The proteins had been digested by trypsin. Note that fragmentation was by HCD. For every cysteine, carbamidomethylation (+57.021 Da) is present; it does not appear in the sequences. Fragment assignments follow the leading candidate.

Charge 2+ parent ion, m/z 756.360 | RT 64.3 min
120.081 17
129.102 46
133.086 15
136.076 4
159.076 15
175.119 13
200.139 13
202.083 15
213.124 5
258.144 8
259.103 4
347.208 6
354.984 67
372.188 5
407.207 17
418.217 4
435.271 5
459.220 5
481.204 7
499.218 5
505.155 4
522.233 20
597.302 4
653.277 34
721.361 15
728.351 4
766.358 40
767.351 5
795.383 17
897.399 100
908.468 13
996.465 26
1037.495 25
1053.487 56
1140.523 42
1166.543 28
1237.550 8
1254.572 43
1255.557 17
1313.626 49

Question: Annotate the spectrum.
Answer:
175.119: y1
407.207: y3
522.233: y4
653.277: y5
766.358: y6
897.399: y7
996.465: y8
1053.487: y9
1140.523: y10
1254.572: y11
159.076: b2
258.144: b3
372.188: b4
459.220: b5
499.218: b6-NH3
597.302: b7-H2O
202.083: internal-NS
259.103: internal-NSG

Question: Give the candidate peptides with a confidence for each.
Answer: TGVNSGVMLMN[+0.9840]MTR
Chance of being right: 0.90

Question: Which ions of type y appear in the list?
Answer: y1, y3, y4, y5, y6, y7, y8, y9, y10 and y11.

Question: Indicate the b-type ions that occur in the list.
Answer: b2, b3, b4 and b5.

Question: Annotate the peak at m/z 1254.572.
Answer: m/z 1254.572, ion y11, the last 11 residues (NSGVMLMNMTR), charge 1+.

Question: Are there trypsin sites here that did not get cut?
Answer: The peptide contains none.